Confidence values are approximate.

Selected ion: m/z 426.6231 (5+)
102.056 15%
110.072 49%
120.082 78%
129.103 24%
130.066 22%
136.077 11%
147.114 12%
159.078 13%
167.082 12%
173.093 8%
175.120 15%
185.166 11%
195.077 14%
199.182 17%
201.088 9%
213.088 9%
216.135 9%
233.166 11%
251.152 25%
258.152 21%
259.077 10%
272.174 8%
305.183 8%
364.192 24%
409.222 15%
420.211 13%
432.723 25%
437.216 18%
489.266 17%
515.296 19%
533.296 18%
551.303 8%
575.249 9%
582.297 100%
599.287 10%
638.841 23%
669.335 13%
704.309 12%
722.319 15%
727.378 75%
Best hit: EM(+15.99)SKTFIIGELHPDDRPK
ID confidence: probable, 90%
Chemical formula: C93H149N25O30S
Calculated mass: 2128.0623 Da
From protein: Cytochrome b5 (CYB5A, P00167)
Organism: Homo sapiens
Observed mass: 2128.079 Da
Assignments: a1 102.056, immonium H 110.072, immonium F 120.082, y1-H2O 129.103, y1 147.114, b2-CH4SO 213.088, internal SK 216.135, internal LH 251.152, y4^2 258.152, b2-H2O 259.077, y6^2 364.192, y7^2 432.723, internal GELH 437.216, y8^2 489.266, y4 515.296, b5-H2O 575.249, y10^2 582.297, y11^2 638.841, b6-H2O 722.319, y6 727.378

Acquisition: The sample originates from Homo sapiens. Recorded for this sample: method: Q Exactive, LC-MS/MS. Proteolysis was carried out with trypsin. Fragmentation | HCD.